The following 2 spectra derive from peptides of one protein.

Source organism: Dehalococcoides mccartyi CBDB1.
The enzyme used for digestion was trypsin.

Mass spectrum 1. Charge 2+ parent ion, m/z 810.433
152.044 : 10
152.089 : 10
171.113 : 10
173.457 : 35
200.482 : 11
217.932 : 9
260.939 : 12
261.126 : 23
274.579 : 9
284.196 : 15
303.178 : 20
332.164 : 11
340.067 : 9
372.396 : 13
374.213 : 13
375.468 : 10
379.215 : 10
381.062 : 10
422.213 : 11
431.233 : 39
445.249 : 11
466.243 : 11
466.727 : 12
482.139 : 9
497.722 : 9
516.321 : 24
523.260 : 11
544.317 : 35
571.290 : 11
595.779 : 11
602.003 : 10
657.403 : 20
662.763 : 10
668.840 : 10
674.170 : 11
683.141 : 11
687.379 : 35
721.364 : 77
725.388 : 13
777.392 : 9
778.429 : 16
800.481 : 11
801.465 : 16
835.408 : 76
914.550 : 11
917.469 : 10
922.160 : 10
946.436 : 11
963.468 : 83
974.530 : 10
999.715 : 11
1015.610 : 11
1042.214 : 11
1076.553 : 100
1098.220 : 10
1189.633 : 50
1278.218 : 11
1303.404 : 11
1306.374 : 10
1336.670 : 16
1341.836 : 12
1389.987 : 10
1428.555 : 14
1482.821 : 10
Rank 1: VALM(ox)ILQNPTGYGAR
Posterior probability: 99%
Peak annotations:
1076.553: y10
963.468: y9
721.364: y7
835.408: y8
1189.633: y11
431.233: b4
544.317: b5
516.321: a5
261.126: int(LM(ox))
657.403: b6
303.178: y3
778.429: p-CH4SO²⁺
1336.670: y12
284.196: b3
374.213: int(LM(ox)I)
725.388: y13²⁺
523.260: y5
445.249: int(ALM(ox)I)
946.436: y9-NH3
332.164: int(ALM(ox))
466.243: y4
171.113: b2
668.840: y12²⁺

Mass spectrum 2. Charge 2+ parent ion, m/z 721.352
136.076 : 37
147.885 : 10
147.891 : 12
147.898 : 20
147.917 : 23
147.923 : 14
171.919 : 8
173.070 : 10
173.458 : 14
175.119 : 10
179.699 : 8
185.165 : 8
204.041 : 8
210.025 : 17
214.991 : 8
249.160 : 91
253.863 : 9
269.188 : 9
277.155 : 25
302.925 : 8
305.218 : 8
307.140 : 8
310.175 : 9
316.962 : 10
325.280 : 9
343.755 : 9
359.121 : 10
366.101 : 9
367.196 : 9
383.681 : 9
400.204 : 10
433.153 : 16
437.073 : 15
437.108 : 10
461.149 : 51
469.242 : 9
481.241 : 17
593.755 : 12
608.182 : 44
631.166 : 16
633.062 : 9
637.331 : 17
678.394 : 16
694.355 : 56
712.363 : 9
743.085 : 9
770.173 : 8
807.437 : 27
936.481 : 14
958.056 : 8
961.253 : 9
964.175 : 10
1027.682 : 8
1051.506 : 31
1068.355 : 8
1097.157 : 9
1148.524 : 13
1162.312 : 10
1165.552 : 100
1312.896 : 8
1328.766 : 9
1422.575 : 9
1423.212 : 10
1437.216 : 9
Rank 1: YINDELGGVNGYK
Posterior probability: 99%
Peak annotations:
1165.552: y11
249.160: a2
694.355: y7
136.076: immonium Y
1051.506: y10
807.437: y8
277.155: b2
481.241: y4
637.331: y6
936.481: y9
1148.524: y11-NH3
359.121: int(NDE)
310.175: y2
367.196: y3

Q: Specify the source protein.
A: Branched-chain amino acid ABC transporter,periplasmic amino acid-binding protein (cbdbA896, A0A916KMG3).

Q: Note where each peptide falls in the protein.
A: YINDELGGVNGYK (77-89), VALMILQNPTGYGAR (188-202).

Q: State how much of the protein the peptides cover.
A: 7% of the protein: 28 of 428 residues.